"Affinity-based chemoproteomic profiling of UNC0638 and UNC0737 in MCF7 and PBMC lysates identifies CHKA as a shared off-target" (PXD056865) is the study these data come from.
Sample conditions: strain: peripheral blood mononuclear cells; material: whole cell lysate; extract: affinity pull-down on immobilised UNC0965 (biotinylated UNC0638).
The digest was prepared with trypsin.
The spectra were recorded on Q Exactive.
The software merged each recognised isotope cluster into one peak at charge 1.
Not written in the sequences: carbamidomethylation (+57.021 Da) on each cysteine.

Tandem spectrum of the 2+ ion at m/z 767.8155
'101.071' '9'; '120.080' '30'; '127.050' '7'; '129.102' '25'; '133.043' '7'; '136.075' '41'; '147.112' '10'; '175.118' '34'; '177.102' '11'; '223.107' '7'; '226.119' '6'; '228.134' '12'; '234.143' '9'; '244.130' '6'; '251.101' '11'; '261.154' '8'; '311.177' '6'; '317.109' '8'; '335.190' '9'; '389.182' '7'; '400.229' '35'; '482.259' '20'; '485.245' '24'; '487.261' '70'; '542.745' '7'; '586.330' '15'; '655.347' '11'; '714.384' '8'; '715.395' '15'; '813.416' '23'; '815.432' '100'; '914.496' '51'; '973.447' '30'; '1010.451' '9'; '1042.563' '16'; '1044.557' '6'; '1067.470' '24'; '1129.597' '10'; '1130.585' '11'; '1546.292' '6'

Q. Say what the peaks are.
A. 120.080 -> F immonium, 129.102 -> y(1)-H2O, 133.043 -> C(cam) immonium, 136.075 -> Y immonium, 147.112 -> y(1), 223.107 -> a(2), 234.143 -> y(2), 251.101 -> b(2), 335.190 -> y(3), 482.259 -> y(4), 1010.451 -> y(9), 1067.470 -> y(10)

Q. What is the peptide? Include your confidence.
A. YSGCGGNENNFTSK
Certainty: confident
Close rivals: none